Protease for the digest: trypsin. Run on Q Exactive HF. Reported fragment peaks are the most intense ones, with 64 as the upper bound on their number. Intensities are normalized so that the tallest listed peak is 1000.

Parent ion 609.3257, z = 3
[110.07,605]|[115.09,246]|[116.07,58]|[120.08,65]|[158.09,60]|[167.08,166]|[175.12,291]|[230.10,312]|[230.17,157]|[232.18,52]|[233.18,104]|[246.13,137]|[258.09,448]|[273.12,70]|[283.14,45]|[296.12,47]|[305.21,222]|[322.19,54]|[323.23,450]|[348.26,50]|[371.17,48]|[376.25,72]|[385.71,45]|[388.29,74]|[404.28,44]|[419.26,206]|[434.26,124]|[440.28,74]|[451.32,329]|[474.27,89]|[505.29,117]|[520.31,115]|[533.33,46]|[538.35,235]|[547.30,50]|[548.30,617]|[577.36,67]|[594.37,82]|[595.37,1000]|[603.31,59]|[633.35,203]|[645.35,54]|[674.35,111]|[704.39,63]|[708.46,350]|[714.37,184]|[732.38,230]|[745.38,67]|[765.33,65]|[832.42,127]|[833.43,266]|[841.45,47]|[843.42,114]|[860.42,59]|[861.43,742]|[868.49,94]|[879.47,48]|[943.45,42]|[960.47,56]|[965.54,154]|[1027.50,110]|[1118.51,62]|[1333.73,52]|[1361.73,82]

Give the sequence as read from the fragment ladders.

The precursor at m/z 609.3257, charge 3+, has a neutral mass of 1824.955 Da.

We read the y series from the C-terminus, starting from water plus a proton (19.018):
y1 451.32: +432.30 = K(+304.21)
y2 538.35: +87.03 = S
y3 595.37: +57.02 = G
y4 708.46: +113.09 = L/I
y5 868.49: +160.03 = C(+57.02)
y6 965.54: +97.05 = P
Gap from the last y ion to MH+: 860.42 = a gap, left open

b series, reading in from the N-terminus, initial value a proton (1.007):
b1 419.26: +418.25 = N with the terminal +304.21
b2 548.30: +129.04 = E
b3 645.35: +97.05 = P
b4 732.38: +87.03 = S
b5 861.43: +129.05 = E
b7 1118.51: +257.08 = a gap consistent with C(+57.02) + P

The matching peptide is [+304.2071]-NEPSEPC[+57.0215]IGSK[+304.2071]; 1824.954 Da is its calculated mass. Caveat: nothing in these steps tells L from I.

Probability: 99%
Peak identities: 451.32 y1, 538.35 y2, 595.37 y3, 708.46 y4, 868.49 y5, 965.54 y6, 419.26 b1, 548.30 b2, 645.35 b3, 732.38 b4, 861.43 b5, 1118.51 b7, 577.36 y3-H2O, 474.27 y6-H2O++, 714.37 b4-H2O, 843.42 b5-H2O, 520.31 a2, 704.39 a4, 833.43 a5, 230.10 internal PC[+57.0215]-CO, 258.09 internal PC[+57.0215], 371.17 internal PC[+57.0215]I, 305.21 whole tag